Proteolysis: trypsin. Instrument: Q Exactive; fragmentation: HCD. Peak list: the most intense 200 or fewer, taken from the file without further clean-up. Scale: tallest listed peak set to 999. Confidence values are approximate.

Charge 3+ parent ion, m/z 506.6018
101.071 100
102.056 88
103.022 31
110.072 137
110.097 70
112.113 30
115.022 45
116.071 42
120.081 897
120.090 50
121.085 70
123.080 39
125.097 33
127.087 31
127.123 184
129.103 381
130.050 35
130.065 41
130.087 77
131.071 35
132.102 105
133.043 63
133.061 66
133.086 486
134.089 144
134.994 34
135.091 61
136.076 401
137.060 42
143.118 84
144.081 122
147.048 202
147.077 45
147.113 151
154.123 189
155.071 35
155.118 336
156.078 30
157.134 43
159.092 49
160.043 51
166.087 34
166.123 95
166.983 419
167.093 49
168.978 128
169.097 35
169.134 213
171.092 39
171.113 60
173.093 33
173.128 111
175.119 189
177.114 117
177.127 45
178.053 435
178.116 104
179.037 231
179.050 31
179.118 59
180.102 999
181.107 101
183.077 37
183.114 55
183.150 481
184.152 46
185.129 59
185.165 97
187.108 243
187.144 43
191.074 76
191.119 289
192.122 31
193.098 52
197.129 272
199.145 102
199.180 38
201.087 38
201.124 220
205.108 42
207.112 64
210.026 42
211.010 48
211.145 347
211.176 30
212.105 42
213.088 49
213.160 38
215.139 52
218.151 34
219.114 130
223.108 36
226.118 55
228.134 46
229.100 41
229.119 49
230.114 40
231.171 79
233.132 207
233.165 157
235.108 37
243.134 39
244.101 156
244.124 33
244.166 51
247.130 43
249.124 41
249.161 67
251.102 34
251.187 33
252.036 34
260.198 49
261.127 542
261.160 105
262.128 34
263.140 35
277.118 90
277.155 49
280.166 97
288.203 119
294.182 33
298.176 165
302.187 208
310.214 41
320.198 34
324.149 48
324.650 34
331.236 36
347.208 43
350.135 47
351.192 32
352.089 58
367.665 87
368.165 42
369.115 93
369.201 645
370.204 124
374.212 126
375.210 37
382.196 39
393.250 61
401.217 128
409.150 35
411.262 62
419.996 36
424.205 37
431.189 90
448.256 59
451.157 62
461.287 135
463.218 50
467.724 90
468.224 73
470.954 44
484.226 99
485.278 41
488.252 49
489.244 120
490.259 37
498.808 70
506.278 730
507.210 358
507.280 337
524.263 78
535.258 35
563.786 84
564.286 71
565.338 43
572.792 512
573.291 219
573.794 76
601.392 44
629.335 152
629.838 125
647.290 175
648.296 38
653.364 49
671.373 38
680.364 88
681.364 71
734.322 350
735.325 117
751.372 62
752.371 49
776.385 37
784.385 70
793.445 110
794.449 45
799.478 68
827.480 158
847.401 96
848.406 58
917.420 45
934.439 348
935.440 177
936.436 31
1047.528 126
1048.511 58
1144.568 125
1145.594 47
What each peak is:
110.072  Imm-H
136.076  Imm-Y
175.119  y1
197.129  b2-CH4SO
233.132  a2
261.127  b2
262.128  b2 iso1
280.166  int(PLS-H2O)
298.176  int(PLS)
310.214  b3-CH4SO
324.149  y4++
324.650  y4++ iso1
367.665  y5++
368.165  y5++ iso1
369.201  y2
370.204  y2 iso1
374.212  b3
382.196  y9+++
411.262  int(LPLS)
424.205  y6++
467.724  y7++
468.224  y7++ iso1
484.226  y3
524.263  y8++
563.786  y9-H2O++
564.286  y9-H2O++ iso1
572.792  y9++
573.291  y9++ iso1
573.794  y9++ iso2
629.335  y10++
629.838  y10++ iso1
647.290  y4
648.296  y4 iso1
653.364  b6-H2O
734.322  y5
735.325  y5 iso1
847.401  y6
848.406  y6 iso1
917.420  y7-NH3
934.439  y7
935.440  y7 iso1
936.436  y7 iso2
1047.528  y8
1144.568  y9
Possible sequences:
1. LM[Oxidation]LPLSLSYDH[Carbamidomethyl]R (90%)
Molecular formula: C67H108N18O20S; Theoretical neutral mass: 1516.7708 Da; Error: +8.4 ppm; Cleavages seen: 10 of 11; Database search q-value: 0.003; Measured neutral mass: 1516.784 Da; Residues the ladder does not order: L1-M2